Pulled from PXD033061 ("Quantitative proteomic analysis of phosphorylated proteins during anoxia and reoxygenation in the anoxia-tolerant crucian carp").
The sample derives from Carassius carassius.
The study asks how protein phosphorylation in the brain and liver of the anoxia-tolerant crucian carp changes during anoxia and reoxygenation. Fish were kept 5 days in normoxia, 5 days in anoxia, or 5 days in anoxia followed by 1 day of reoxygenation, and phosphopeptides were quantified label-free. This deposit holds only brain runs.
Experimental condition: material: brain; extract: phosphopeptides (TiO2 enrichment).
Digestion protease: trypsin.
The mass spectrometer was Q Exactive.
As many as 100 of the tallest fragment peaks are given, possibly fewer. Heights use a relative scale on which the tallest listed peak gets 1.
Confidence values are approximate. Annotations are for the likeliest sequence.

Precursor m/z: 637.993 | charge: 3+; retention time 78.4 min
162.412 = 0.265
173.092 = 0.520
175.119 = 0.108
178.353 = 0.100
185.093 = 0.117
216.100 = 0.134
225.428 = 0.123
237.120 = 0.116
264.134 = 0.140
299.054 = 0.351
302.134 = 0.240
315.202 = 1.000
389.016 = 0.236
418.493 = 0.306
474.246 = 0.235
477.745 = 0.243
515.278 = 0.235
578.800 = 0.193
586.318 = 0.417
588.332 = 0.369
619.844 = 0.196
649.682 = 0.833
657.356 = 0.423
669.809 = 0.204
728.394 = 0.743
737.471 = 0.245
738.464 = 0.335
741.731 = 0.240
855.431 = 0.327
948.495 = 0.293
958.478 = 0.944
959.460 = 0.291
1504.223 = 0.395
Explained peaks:
ion	m/z
b2	173.092
b3	302.134
y3	315.202
y5	515.278
y6	586.318
y7	657.356
y8	728.394
y10	958.478
Interpretation: TAEPTAAAAAVTEAAAAEPAK (0.90)
PTMs: none
Formula: C81H134N22O31
Monoisotopic mass: 1910.9585 Da
Neutral mass: 1910.957 Da
Order not shown by the fragments: T1-A2, P4-V11, T12-E13, A17-E18, P19-K21